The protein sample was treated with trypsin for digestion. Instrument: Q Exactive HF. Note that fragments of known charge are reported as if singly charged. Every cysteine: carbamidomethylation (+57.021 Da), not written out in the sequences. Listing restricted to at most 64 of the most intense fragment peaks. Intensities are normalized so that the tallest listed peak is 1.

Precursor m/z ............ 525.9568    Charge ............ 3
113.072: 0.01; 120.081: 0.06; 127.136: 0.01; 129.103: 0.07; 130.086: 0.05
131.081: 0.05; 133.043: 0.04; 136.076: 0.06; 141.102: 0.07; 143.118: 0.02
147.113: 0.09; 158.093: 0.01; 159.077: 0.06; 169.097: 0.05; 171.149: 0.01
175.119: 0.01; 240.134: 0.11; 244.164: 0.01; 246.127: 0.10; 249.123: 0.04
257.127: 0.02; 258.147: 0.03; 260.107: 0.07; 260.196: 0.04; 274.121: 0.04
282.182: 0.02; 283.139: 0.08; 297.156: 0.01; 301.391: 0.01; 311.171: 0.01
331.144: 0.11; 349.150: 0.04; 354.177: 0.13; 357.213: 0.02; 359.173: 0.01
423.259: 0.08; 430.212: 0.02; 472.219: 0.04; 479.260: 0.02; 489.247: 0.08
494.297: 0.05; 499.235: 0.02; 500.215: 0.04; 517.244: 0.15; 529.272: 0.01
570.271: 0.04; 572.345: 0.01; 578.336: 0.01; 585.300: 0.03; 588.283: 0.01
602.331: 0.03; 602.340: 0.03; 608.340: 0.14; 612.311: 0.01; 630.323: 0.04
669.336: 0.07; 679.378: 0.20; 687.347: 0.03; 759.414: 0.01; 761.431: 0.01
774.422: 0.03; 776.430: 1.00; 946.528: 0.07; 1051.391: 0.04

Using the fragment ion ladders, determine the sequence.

The precursor at m/z 525.9568, charge 3+, has a neutral mass of 1574.849 Da.

Beginning at water plus a proton (19.018), read the y ions from the C-terminus:
y1 147.113: +128.095 = K
y2 260.196: +113.083 = L/I
y3 423.259: +163.063 = Y
y4 494.297: +71.038 = A
y5 608.340: +114.043 = N
y6 679.378: +71.038 = A
y7 776.430: +97.052 = P
y9 946.528: +170.098 = possibly A + V, or G + L/I
Difference between MH+ and the last y ion: 629.33 = an unresolved gap

With a proton (1.007) as the starting point, the b ladder from the N-terminus reads:
b2 159.077: +158.070 = possibly A + S, or G + T
b3 258.147: +99.070 = V
b4 357.213: +99.066 = V
b5 517.244: +160.031 = C(+57.02)
b6 630.323: +113.079 = L/I
b7 687.347: +57.024 = G

Joining the ladders at b 687.347 and y 776.430: 113.09 = L/I

That gives [158.070]VVCLGLPANAYLK; these steps do not settle the rest. Any L could be I.

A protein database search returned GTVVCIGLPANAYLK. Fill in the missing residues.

GT weighs 158.069, for the gap of 158.070.
Its calculated mass is 1574.849 Da, and the precursor gives 1574.849.

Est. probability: 99%
What each peak is: 776.430 is y7+, 679.378 is y6+, 517.244 is b5+, 608.340 is y5+, 354.177 is internal PANA, 240.134 is b3-H2O+, 331.144 is internal CIG, 246.127 is internal CI-CO, 147.113 is y1+, 489.247 is a5+, 423.259 is y3+, 283.139 is internal PAN, 669.336 is b7-H2O+, 260.107 is internal VC, 141.102 is internal PA-CO, 129.103 is y1-H2O+, 946.528 is y9+, 159.077 is b2+, 136.076 is imm. Y, 169.097 is internal PA, 130.086 is y1-NH3+, 494.297 is y4+, 131.081 is a2+, 349.150 is internal NAY, 274.121 is internal CI, 260.196 is y2+, 630.323 is b6+, 133.043 is imm. C(cam), 258.147 is b3+, 687.347 is b7+, 602.331 is a6+, 357.213 is b4+, 499.235 is b5-H2O+, 430.212 is internal VCIG, 282.182 is internal LPA, 612.311 is b6-H2O+, 359.173 is internal VVC